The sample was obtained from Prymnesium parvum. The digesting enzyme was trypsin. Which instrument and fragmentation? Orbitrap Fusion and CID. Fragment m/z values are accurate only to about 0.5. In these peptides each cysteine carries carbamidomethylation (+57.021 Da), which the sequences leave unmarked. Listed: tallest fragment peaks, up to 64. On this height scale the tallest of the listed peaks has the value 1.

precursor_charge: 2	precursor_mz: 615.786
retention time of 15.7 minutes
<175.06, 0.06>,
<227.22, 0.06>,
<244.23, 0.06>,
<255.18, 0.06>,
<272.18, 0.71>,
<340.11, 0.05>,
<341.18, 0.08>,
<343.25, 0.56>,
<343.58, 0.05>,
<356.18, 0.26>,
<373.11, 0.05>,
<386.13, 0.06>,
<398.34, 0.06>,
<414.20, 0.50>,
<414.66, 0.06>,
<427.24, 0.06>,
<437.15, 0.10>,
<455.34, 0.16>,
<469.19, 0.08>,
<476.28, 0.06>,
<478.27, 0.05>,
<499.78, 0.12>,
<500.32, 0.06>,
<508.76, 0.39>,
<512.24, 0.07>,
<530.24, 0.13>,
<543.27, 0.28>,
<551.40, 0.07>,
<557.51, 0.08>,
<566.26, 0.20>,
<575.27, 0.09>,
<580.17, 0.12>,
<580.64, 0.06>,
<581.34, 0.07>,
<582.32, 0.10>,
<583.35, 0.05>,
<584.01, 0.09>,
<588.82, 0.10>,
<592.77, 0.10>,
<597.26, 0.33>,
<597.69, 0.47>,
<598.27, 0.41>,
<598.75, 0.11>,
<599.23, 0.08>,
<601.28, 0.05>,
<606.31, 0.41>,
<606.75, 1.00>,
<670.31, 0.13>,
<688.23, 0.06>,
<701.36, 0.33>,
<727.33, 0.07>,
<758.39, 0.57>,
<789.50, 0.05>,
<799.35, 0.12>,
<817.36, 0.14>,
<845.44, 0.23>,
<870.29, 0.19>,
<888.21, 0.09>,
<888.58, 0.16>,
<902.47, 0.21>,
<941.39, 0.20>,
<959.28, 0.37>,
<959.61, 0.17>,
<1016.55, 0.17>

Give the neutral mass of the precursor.
By the relation M = (m/z − 1.00728) × 2, M is 1229.557 Da.

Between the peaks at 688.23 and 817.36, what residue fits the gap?
The separation is 129.13, consistent with glutamate (E) at residue mass 129.04.

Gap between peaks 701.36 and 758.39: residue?
The separation is 57.03, consistent with glycine (G) at residue mass 57.02.

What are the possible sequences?
VDGGGSGSAEAAPR
ID confidence: 99%
Competing matches: none

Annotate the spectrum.
precursor-H2O++: 606.75
y2+ or b3+: 272.18
y8+: 758.39
y3+: 343.25
y4+: 414.20
y12++: 508.76
y11+ or b12+: 959.28
y7+: 701.36
y5+: 543.27
y9+: 845.44
y10+: 902.47
b12-H2O+: 941.39
y13++: 566.26
b11-H2O+: 870.29
y12+: 1016.55
b6-H2O+: 455.34
b10+: 817.36
b7+: 530.24
b9-H2O+: 670.31
y12-H2O++: 499.78
b10-H2O+: 799.35
b7-H2O+: 512.24
y2-NH3+: 255.18
y1+: 175.06
b9+: 688.23
a3+: 244.23
b5+: 386.13